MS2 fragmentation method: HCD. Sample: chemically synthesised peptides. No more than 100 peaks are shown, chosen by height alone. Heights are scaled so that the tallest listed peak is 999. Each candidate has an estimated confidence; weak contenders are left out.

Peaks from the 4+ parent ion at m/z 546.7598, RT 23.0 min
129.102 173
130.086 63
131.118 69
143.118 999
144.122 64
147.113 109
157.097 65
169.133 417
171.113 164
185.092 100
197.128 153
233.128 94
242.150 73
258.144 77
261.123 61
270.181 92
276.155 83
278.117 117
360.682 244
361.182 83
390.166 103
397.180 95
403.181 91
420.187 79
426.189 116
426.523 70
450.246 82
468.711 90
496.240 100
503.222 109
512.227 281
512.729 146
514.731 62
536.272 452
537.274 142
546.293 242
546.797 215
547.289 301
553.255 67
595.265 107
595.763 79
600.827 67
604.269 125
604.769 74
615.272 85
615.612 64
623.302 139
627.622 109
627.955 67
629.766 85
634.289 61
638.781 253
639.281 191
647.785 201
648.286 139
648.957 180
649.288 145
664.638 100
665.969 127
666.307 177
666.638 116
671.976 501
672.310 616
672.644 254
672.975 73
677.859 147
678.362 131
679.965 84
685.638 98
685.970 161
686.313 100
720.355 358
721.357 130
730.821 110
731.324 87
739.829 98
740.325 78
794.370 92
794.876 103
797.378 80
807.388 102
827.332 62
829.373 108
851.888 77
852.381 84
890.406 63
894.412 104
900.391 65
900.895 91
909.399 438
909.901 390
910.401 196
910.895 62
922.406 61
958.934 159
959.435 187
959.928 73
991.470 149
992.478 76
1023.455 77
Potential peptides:
1) GIPVDDTDRHSPSSPSPYEK (near certain)
PTMs: none | Chemical formula: C93H142N26O35 | Monoisotopic mass: 2183.0131 Da | Mass error: -1.4 ppm | Intensity explained: 55% | Cleavages seen: 13 of 19
Fragment matches: 129.10 y(1)-H2O; 130.09 y(1)-NH3; 143.12 a(2); 144.12 a(2) 13C; 147.11 y(1); 157.10 int. SP-CO; 169.13 int. PV-CO; 171.11 b(2); 185.09 int. SP; 197.13 int. PV; 233.13 int. PY-CO; 258.14 y(2)-H2O; 261.12 int. PY; 276.16 y(2); 360.68 y(6)(2+); 361.18 y(6)(2+) 13C; 390.17 int. PYE; 496.24 y(9)(2+); 536.27 y(4); 537.27 y(4) 13C; 623.30 y(5); 671.98 y(18)(3+); 672.31 y(18)(3+) 13C; 672.64 y(18)(3+) 13C2; 672.98 y(18)(3+) 13C3; 720.36 y(6); 721.36 y(6) 13C; 794.37 y(14)(2+); 794.88 y(14)(2+) 13C; 807.39 y(7); 851.89 y(15)(2+); 894.41 y(8); 900.39 y(16)-H2O(2+); 900.90 y(16)-NH3(2+); 909.40 y(16)(2+); 909.90 y(16)(2+) 13C; 910.40 y(16)(2+) 13C2; 910.90 y(16)(2+) 13C3; 958.93 y(17)(2+); 959.44 y(17)(2+) 13C; 959.93 y(17)(2+) 13C2; 991.47 y(9); 992.48 y(9) 13C